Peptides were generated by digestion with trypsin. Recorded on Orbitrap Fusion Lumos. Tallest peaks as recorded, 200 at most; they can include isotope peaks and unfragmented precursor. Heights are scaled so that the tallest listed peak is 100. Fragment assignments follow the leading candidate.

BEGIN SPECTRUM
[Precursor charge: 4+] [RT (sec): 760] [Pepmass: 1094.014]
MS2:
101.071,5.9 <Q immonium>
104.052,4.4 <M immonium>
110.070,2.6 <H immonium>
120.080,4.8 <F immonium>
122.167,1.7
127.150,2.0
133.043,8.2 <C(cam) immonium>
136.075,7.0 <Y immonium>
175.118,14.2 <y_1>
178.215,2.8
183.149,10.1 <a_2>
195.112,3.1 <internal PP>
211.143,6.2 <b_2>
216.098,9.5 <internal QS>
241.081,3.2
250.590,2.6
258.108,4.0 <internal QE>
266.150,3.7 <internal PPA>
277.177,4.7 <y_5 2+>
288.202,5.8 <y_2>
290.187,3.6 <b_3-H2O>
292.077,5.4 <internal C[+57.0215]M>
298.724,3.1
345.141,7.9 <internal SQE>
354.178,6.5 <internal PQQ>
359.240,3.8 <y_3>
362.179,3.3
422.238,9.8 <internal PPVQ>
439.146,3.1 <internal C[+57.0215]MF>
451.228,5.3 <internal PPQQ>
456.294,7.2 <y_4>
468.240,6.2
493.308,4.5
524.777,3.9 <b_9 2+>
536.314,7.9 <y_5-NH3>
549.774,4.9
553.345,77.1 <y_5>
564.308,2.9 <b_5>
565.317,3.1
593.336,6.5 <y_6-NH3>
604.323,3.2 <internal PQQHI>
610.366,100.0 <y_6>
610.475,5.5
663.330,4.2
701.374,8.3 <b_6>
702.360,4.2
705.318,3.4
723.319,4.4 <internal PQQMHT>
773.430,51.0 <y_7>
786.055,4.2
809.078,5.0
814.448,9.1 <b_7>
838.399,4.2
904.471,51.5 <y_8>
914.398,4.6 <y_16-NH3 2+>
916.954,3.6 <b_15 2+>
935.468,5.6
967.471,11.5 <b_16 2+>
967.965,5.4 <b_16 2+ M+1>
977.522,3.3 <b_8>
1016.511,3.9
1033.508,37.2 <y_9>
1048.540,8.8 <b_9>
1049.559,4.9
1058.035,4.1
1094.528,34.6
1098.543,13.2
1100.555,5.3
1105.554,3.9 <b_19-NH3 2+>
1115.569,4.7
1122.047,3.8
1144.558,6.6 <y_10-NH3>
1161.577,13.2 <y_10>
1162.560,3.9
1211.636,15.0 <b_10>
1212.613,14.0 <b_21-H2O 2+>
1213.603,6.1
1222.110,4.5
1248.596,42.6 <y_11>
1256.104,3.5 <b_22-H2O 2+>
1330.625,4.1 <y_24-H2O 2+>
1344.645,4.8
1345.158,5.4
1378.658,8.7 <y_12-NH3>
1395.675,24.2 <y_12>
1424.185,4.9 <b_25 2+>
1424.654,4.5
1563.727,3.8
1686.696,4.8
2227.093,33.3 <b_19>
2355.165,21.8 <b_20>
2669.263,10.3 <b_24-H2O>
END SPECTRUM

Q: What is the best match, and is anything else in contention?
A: LPPQQHIYAYPQQMHTPPVQSSSAC[+57.0215]MFSQEMYGPPALR, 99%